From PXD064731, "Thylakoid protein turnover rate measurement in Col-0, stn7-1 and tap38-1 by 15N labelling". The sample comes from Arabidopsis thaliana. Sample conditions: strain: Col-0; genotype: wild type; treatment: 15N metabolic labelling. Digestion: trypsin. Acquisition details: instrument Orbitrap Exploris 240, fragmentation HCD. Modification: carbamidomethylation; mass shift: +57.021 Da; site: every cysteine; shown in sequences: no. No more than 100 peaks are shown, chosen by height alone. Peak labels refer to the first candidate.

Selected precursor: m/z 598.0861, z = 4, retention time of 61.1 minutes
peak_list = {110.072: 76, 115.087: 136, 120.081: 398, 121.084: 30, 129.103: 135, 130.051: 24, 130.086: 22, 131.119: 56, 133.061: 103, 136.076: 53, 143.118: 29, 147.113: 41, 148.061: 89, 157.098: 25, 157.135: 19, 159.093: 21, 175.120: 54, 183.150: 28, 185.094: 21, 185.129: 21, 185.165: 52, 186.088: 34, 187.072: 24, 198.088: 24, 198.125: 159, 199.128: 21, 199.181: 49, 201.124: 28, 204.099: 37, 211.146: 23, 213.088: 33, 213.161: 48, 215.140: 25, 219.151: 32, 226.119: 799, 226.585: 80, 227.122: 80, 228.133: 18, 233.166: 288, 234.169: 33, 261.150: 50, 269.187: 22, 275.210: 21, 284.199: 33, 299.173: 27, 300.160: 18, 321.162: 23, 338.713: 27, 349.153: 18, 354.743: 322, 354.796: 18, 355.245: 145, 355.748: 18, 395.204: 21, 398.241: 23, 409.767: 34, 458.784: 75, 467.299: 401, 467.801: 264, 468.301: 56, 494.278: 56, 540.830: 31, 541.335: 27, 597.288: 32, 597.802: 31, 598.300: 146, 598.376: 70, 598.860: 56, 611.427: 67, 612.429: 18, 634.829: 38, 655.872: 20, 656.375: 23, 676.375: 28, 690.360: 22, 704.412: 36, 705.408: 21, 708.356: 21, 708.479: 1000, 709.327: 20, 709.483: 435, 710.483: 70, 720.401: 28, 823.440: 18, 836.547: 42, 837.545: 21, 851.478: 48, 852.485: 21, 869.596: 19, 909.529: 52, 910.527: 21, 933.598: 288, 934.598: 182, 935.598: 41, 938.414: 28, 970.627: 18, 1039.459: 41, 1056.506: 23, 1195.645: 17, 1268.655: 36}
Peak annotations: y(1) +K 147.113 | y(2) +K 275.210 | y(8) 869.596 | y(12)^2 655.872 | y(13)^2 +E 720.401 | b(4) 395.204 | b(5) +V 494.278 | b(7) +PL 704.412 | b(8) +F 851.478 | y(1)-H2O 129.103 | y(1)-NH3 130.086 | y(10)-H2O^2 540.830 | immonium H 110.072 | immonium F 120.081 | immonium F iso1 121.084 | y(10)-H2O^2 iso1 541.335 | y(12)^2 iso1 656.375 | b(8) iso1 852.485
Leading candidate: GSLHVPLFVEDPDNGPITLLKK
Chance of being right: 90%
Runners-up: n/a
Formula: C110H177N27O32; Mass error: +4.2 ppm; Intensity explained: 13%; Order not fixed by the main ion series: G1-H4, P6-L7, D11-N14, G15-L20